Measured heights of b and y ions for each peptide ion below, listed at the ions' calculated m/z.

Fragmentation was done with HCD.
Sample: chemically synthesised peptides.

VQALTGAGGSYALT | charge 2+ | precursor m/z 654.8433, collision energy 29
(120.07, 55) <y1>
(228.13, 100) <b2>
(233.15, 82) <y2>
(299.17, 97) <b3>
(304.19, 6) <y3>
(412.26, 25) <b4>
(513.30, 24) <b5>
(570.32, 6) <b6>
(641.36, 28) <b7>
(698.38, 9) <b8>
(755.40, 16) <b9>
(796.38, 8) <y9>
(842.44, 61) <b10>
(897.43, 8) <y10>
(1005.50, 37) <b11>
(1076.54, 61) <b12>

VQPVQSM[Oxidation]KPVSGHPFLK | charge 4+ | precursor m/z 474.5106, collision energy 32
(147.11, 25) <y1>
(228.13, 100) <b2>
(252.66, 10) <y4^2>
(260.20, 25) <y2>
(321.19, 3) <y5^2>
(325.19, 31) <b3>
(327.86, 4) <y9^3>
(349.70, 2) <y6^2>
(393.22, 4) <y7^2>
(407.27, 9) <y3>
(442.75, 4) <y8^2>
(448.58, 3) <y12^3>
(491.28, 30) <y9^2>
(504.32, 84) <y4>
(524.29, 6) <y14^3>
(555.33, 8) <y10^2>
(556.64, 57) <y15^3>
(628.84, 5) <y11^2>
(641.38, 10) <y5>
(672.36, 28) <y12^2>
(698.40, 15) <y6>
(736.39, 35) <y13^2>
(785.43, 56) <y7>
(785.92, 28) <y14^2>
(884.50, 14) <y8>
(981.55, 74) <y9>
(1109.65, 6) <y10>

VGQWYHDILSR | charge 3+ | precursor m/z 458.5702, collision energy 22
(157.10, 6) <b2>
(262.15, 1) <y2>
(285.16, 3) <b3>
(370.71, 4) <y6^2>
(375.24, 3) <y3>
(452.24, 7) <y7^2>
(488.32, 2) <y4>
(545.28, 20) <y8^2>
(600.30, 8) <b10^2>
(603.35, 4) <y5>
(609.31, 15) <y9^2>
(637.82, 100) <y10^2>
(740.40, 3) <y6>
(903.47, 2) <y7>
(1089.55, 1) <y8>

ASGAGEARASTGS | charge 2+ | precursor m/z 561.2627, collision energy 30
(106.05, 6) <y1>
(159.08, 22) <b2>
(163.07, 17) <y2>
(216.10, 21) <b3>
(264.12, 10) <y3>
(287.14, 21) <b4>
(482.23, 12) <y11^2>
(525.74, 15) <y12^2>
(578.29, 12) <y6>
(649.33, 46) <y7>
(700.34, 10) <b8>
(778.37, 18) <y8>
(835.39, 100) <y9>
(858.41, 13) <b10>
(906.43, 15) <y10>
(963.45, 44) <y11>

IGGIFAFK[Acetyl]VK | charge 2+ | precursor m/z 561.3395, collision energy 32
(147.11, 4) <y1>
(171.11, 20) <b2>
(228.13, 46) <b3>
(246.18, 4) <y2>
(341.22, 7) <b4>
(391.23, 4) <y6^2>
(416.29, 13) <y3>
(488.29, 4) <b5>
(559.32, 1) <b6>
(563.36, 25) <y4>
(634.39, 36) <y5>
(706.39, 2) <b7>
(781.46, 100) <y6>
(894.54, 5) <y7>
(951.57, 21) <y8>
(1008.59, 56) <y9>

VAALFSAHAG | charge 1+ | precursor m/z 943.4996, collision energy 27
(242.15, 10) <b3>
(284.14, 90) <y3>
(355.17, 24) <y4>
(355.23, 11) <b4>
(442.20, 38) <y5>
(502.30, 6) <b5>
(589.27, 21) <y6>
(660.37, 16) <b7>
(702.36, 12) <y7>
(773.39, 12) <y8>
(797.43, 87) <b8>
(868.47, 100) <b9>

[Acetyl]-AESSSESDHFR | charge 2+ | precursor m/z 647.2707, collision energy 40
(175.12, 55) <y1>
(243.10, 37) <b2>
(322.19, 26) <y2>
(330.13, 5) <b3>
(331.16, 6) <y5^2>
(395.68, 2) <y6^2>
(439.19, 4) <y7^2>
(459.25, 100) <y3>
(482.71, 3) <y8^2>
(574.27, 10) <y4>
(661.31, 33) <y5>
(790.35, 18) <y6>
(877.38, 29) <y7>
(964.41, 23) <y8>
(1051.44, 18) <y9>

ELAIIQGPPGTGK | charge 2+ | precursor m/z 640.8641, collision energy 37
(147.11, 18) <y1>
(204.13, 7) <y2>
(243.13, 80) <b2>
(305.18, 11) <y3>
(314.17, 79) <b3>
(371.20, 4) <y8^2>
(427.26, 11) <b4>
(459.26, 39) <y5>
(556.31, 93) <y6>
(613.33, 100) <y7>
(741.39, 19) <y8>
(854.47, 40) <y9>
(967.56, 8) <y10>
(1038.59, 8) <y11>